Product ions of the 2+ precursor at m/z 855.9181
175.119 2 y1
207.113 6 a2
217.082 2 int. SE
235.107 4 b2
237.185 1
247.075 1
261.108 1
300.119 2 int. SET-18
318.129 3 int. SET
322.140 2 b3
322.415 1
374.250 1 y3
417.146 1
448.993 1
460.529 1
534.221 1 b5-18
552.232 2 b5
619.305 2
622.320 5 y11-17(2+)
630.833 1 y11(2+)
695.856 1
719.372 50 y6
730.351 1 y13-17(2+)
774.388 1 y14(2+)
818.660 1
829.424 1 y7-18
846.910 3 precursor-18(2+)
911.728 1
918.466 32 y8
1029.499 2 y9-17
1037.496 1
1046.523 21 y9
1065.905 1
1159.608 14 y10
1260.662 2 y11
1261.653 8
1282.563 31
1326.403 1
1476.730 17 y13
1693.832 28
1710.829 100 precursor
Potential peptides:
1) YASETLQAQSEEAKR, almost certain
PTMs: none; Molecular formula: C71H115N21O28; Precursor mass error: -0.2 ppm; Share of listed intensity explained: 77%; Backbone bonds with an ion: 10 of 14; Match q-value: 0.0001; Order not fixed by the main ion series: A8-Q9, S10-E12, A13-K14

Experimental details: Material from Mus musculus was analysed. Sample details: material: RNA pull-down eluate from differentiated neuronal cell lysate; extract: desthiobiotinylated RNA affinity purification. Enzyme used for proteolysis: trypsin. Acquisition instrument: Q Exactive HF. Peaks come from MaxQuant's processed lists, in which most multiply charged fragments are given as 1+.